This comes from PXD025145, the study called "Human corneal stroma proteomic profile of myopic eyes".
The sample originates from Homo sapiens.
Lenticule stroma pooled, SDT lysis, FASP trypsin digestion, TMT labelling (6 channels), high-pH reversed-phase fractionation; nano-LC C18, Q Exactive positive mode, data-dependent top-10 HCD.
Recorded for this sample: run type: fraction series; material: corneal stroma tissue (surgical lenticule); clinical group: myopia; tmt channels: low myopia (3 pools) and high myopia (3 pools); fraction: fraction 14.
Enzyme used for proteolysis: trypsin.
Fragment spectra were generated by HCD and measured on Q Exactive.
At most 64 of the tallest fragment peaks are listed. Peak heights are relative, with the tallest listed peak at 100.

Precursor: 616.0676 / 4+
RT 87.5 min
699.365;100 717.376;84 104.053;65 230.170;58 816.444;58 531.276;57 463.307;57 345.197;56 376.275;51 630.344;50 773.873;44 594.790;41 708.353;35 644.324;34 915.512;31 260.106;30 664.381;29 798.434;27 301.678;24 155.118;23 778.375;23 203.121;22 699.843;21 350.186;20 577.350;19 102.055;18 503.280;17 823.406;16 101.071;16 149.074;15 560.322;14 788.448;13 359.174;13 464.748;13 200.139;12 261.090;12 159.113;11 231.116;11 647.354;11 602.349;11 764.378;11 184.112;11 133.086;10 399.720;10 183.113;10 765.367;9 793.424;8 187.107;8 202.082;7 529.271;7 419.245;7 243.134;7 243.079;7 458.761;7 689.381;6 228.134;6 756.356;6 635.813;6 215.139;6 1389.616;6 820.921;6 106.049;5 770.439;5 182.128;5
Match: [+229.1629]-DWVSVVMQVMELESNSK[+229.1629] and a sodium ion in place of a proton (+21.982 Da), position not fixed by the fragments
Probability: 90%
Source protein: Angiopoietin-related protein 7 (ANGPTL7, O43827)
Location: 73-89
Annotated peaks:
* 101.07 = imm(Q)
* 102.06 = imm(E)
* 104.05 = imm(M)
* 159.11 = internal VS-CO
* 187.11 = internal VS
* 200.14 = internal QV-CO
* 202.08 = internal SN
* 203.12 = internal VM-CO
* 215.14 = internal LE-CO
* 228.13 = internal QV
* 230.17 = tag ion
* 231.12 = internal VM
* 243.13 = internal LE
* 260.11 = internal MQ
* 345.20 = b1
* 359.17 = internal VMQ
* 376.28 = y1
* 463.31 = y2
* 503.28 = a2
* 529.27 = y7^2
* 531.28 = b2
* 560.32 = y3-NH3
* 577.35 = y3
* 594.79 = y8^2
* 602.35 = a3
* 630.34 = b3
* 635.81 = y9-NH3^2
* 644.32 = y9^2
* 647.35 = y4-NH3
* 664.38 = y4
* 689.38 = a4
* 699.37 = b4-H2O
* 699.84 = y10-NH3^2
* 708.35 = y10^2
* 717.38 = b4
* 765.37 = y11-NH3^2
* 773.87 = y11^2
* 788.45 = a5
* 793.42 = y5
* 798.43 = b5-H2O
* 816.44 = b5
* 823.41 = y12^2
* 915.51 = b6